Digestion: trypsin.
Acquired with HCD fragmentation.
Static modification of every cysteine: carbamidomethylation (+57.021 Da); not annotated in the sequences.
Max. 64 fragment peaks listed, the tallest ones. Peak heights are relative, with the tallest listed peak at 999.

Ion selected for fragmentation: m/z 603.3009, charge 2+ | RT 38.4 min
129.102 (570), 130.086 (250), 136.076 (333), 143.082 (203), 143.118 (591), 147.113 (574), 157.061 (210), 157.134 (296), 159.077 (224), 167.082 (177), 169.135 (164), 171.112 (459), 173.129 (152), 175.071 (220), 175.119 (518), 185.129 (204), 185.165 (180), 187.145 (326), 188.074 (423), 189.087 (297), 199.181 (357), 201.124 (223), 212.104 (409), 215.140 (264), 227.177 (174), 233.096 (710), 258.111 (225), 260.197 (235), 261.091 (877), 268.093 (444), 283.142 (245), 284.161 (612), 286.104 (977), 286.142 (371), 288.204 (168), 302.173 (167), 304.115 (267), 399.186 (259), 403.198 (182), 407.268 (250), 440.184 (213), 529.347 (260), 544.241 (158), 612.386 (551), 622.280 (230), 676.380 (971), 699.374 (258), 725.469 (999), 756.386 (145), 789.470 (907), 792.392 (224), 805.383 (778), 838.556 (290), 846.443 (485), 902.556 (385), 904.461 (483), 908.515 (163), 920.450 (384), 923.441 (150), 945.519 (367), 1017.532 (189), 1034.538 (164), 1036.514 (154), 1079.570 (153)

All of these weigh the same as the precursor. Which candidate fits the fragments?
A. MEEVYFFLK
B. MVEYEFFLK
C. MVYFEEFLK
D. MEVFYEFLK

Answer: D
The matched b and y ions number 5 for A, 4 for B, 3 for C and 7 for D.

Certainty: near certain, 99%
Labelled peaks:
ion	m/z
y1-H2O	129.102
y1-NH3	130.086
imm(Y)	136.076
y1	147.113
a2	233.096
y2	260.197
b2	261.091
y3	407.268
y5	699.374
y6	846.443
y7	945.519